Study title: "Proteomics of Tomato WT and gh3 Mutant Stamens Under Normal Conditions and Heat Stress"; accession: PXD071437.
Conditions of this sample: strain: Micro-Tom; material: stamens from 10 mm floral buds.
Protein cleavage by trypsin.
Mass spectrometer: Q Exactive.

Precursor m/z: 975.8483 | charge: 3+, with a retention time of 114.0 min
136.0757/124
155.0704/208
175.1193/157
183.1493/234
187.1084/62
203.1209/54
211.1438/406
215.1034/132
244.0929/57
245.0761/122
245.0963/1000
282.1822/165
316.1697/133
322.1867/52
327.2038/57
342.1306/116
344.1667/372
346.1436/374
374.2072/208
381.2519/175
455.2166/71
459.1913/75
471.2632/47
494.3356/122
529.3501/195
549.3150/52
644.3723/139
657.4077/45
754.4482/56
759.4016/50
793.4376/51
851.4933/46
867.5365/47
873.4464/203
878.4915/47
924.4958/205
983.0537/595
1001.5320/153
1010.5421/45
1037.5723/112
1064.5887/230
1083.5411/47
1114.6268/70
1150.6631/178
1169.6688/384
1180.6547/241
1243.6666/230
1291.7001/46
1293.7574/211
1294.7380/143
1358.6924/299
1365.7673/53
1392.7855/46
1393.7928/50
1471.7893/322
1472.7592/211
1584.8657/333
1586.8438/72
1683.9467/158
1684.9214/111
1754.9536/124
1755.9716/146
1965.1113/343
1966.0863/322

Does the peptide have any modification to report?
Yes, list acetylation on the N-terminus.

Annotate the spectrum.
  175.1193 y1
  529.3501 y4
  644.3723 y5
  759.4016 y6
  873.4464 y7
  1001.5320 y8
  1114.6268 y9
  1243.6666 y10
  1358.6924 y11
  1471.7893 y12
  1584.8657 y13
  1683.9467 y14
  1754.9536 y15
  1965.1113 y17
  983.0537 y17^2
  1064.5887 y18^2
  1169.6688 y20^2
  1291.7001 y22^2
  245.0963 b2
  344.1667 b3
  459.1913 b4
  316.1697 a3
  183.1493 internal PL-CO
  187.1084 internal VD-CO
  211.1438 internal PL
  215.1034 internal VD
  245.0761 internal DE
  282.1822 internal PIA
  342.1306 internal DEP
  346.1436 internal MVD
  374.2072 internal PLY
  381.2519 internal PIAV
  455.2166 internal DEPL
  471.2632 internal PLYP
  494.3356 internal PIAVL
  136.0757 immonium Y
  1755.9716 y15+i

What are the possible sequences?
(+42.01)-AMVDEPLYPIAVLIDELKNDDIQLR - very strong

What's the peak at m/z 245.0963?
Ion: b2. m/z: 245.0963. Corresponds to the first 2 residues (AM), charge 1+.